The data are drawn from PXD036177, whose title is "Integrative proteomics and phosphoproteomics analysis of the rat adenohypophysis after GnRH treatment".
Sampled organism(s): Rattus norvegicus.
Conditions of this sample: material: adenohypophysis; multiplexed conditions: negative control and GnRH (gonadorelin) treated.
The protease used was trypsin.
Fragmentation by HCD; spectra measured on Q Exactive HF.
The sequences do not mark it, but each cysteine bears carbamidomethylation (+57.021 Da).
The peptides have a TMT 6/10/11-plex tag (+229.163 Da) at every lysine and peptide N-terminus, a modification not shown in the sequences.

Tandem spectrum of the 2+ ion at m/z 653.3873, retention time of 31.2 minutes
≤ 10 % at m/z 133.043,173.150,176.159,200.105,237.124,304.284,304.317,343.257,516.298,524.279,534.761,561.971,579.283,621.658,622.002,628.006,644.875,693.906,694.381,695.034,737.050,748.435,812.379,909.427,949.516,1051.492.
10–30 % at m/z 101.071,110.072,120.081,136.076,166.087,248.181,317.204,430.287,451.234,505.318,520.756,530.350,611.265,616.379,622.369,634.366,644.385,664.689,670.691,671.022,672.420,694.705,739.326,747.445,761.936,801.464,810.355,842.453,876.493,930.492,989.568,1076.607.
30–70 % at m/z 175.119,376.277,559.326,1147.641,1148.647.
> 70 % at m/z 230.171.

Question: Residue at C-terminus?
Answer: Lysine, symbol K.

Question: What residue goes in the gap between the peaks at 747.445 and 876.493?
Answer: That is a gap of 129.048, so it matches glutamate (E) (residue mass 129.043).

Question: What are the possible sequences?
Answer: SLEIEEK
Assignment confidence: high

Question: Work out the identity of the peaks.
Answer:
230.17: whole tag
317.20: b1
376.28: y1
430.29: b2
505.32: y2
559.33: b3
634.37: y3
644.39: parent-18(2+)
644.88: parent-17(2+)
672.42: b4
747.45: y4
801.46: b5
876.49: y5
930.49: b6
989.57: y6

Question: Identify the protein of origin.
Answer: Serine/threonine-protein phosphatase 2A 55 kDa regulatory subunit B gamma isoform (Ppp2r2c, P97888), residues 85 to 91 (shared; other genes: 3).